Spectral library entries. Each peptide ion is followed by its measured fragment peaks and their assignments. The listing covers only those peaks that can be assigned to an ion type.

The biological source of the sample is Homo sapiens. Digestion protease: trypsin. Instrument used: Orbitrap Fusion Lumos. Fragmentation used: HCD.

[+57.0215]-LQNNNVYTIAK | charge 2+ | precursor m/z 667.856
(129.102,31) y1-18
(130.086,9) y1-17
(136.075,6) Y immonium
(143.118,100) a1
(147.112,20) y1
(200.139,5) y2-18
(218.150,17) y2
(299.171,13) b2
(331.234,5) y3
(432.282,11) y4
(595.345,16) y5
(641.303,5) b5
(659.344,6) prec-17(2+)
(694.414,5) y6
(740.367,9) b6
(808.458,5) y7
(922.492,10) y8
(1019.510,7) y9-17
(1036.542,43) y9
(1147.573,13) y10-17
(1164.611,18) y10
Match probability: 85%

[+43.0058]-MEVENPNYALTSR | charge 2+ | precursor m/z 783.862
(136.076,8) Y immonium
(147.059,7) a1
(175.119,18) y1
(212.103,5) internal NP
(215.139,8) internal LT
(262.152,5) y2
(276.101,47) a2
(304.096,74) b2
(363.197,9) y3
(375.171,5) a3
(403.166,23) b3
(476.285,9) y4
(532.209,10) b4
(547.319,15) y5
(574.268,4) y10-17(2+)
(710.376,7) y6
(824.428,11) y7
(904.443,6) y8-17
(921.480,100) y8
(1018.499,6) y9-17
(1035.521,41) y9
(1164.564,49) y10
(1263.634,32) y11
(1392.685,6) y12
Match probability: 85%

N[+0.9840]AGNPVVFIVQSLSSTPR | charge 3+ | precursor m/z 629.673
(159.075,10) a2
(173.128,11) internal SL-28
(175.118,19) y1
(187.070,10) b2
(201.122,16) internal SL
(228.134,15) internal VQ
(244.091,8) b3
(255.143,9) y2-17
(272.169,17) y2
(358.133,17) b4
(429.224,16) y8-18(2+)
(460.249,27) y4
(547.280,100) y5
(554.250,11) b6
(556.344,14) internal PVVFI
(636.294,14) b7-17
(653.324,25) b7
(660.362,37) y6
(747.395,90) y7
(800.391,43) b8
(858.423,17) y8-17
(875.452,73) y8
(913.471,58) b9
(974.515,24) y9
Match probability: 95%